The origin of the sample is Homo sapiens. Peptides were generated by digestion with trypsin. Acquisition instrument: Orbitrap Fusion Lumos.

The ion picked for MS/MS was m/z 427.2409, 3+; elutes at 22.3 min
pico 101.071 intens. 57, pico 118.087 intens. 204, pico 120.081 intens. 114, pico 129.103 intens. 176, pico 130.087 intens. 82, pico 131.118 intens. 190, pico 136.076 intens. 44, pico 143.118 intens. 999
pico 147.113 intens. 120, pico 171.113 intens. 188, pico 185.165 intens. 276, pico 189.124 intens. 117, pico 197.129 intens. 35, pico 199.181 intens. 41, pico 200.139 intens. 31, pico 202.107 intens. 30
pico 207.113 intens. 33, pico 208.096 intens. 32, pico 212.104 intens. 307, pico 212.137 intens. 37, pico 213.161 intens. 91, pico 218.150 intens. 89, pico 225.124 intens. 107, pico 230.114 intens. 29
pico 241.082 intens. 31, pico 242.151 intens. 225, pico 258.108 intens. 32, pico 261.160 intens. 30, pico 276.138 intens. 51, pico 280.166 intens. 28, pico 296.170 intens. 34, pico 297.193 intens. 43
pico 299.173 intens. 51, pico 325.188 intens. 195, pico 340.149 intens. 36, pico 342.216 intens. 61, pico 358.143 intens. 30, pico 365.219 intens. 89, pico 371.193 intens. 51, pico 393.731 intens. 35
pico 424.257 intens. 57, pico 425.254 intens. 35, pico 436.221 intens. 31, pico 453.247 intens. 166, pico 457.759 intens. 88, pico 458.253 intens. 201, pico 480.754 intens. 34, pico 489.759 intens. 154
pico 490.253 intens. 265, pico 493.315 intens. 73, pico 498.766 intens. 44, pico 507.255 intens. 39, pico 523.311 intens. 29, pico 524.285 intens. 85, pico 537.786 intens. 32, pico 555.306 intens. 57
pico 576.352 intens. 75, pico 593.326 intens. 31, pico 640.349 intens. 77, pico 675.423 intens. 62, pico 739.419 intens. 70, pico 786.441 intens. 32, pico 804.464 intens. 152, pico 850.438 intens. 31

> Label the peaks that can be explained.
a2 at 143.118, y8-NH3++ at 490.253, int LQ at 242.151, b8++ at 458.253, b2 at 171.113, y1-H2O at 129.103, y8-H2O++ at 489.759, y7-CH4SO at 804.464, y1 at 147.113, imm(F) at 120.081, y3 at 365.219, y2 at 218.150, y1-NH3 at 130.087, y5 at 640.349, y5-CH4SO at 576.352, y4 at 493.315, y6 at 739.419, y6-CH4SO at 675.423, imm(Q) at 101.071, y9++ at 555.306, int M[+15.9949]K at 276.138, int LQE at 371.193, y8++ at 498.766, int QE at 258.108, y2-H2O at 200.139, y9-CH4SO++ at 523.311, int QE-CO at 230.114

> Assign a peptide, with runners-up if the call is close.
GLLQEVM[+15.9949]KFAK
Conf.: near certain, 99%
Close rivals: none